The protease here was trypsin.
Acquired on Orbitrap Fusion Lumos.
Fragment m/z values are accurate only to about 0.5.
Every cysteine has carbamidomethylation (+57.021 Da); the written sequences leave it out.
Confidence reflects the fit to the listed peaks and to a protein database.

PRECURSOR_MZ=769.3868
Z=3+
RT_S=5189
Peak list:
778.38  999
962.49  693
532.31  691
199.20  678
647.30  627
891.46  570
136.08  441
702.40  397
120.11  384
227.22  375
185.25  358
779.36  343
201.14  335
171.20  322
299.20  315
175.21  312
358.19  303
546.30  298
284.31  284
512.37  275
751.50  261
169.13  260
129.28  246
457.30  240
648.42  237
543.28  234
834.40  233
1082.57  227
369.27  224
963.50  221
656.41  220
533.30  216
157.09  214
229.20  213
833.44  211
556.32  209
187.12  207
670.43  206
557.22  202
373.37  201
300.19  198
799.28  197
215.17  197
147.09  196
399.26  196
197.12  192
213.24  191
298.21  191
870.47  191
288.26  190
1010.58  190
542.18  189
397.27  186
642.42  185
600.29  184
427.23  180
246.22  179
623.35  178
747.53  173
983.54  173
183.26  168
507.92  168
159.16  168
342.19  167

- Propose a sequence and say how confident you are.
  IIGIDLGTTNSCVAIMDGTQAR [99%]

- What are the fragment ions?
  175.21	y1
246.22	y2
532.31	y5
647.30	y6
778.38	y7
891.46	y8
962.49	y9
227.22	b2
284.31	b3
397.27	b4
512.37	b5
543.28	b11^2
623.35	b12^2
157.09	y1-H2O
229.20	y2-NH3
457.30	y4-H2O
199.20	a2
369.27	a4
533.30	y5 M+1
648.42	y6 M+1
779.36	y7 M+1
963.50	y9 M+1

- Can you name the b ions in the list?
  b2, b3, b4, b5, b11 and b12.

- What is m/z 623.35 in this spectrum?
  Identity of m/z 623.35: b12^2 - the first 12 residues (IIGIDLGTTNSC), charge 2+.